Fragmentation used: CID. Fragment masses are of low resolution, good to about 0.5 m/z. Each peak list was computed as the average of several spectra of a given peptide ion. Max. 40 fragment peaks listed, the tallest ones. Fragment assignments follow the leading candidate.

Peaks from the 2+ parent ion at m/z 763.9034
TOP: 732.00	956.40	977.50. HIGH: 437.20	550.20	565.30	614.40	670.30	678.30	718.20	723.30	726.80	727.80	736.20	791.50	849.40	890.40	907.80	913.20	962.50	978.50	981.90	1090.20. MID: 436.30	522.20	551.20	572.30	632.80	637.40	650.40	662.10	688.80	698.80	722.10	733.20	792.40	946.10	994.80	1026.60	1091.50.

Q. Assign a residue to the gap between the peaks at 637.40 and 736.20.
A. Taking the difference yields 98.80, in agreement with valine (V), residue mass 99.07.

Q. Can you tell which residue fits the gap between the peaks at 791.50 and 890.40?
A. Subtraction gives 98.90, which matches the residue mass of valine (V) (99.07).

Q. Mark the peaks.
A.
977.50 → y8
791.50 → y6
614.40 → y10(2+)
978.50 → y8 isotope
550.20 → b5
736.20 → b7
678.30 → y5
962.50 → b9
565.30 → y4
890.40 → y7
849.40 → b8
437.20 → b4
1091.50 → b10
522.20 → a5
792.40 → y6 isotope
637.40 → b6
551.20 → b5 isotope

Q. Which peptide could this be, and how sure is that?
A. GELHLSVLIENM(ox)R
Match probability: 0.99

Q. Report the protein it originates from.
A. Large ribosomal subunit assembly factor BipA (bipA, P0DTT0), residues 362 to 374.

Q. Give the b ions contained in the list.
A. b4, b5, b6, b7, b8, b9 and b10.

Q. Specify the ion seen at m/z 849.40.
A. The peak at m/z 849.40 belongs to b8, i.e. the first 8 residues (GELHLSVL), charge 1+.

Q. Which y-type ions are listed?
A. y4, y5, y6, y7, y8 and y10.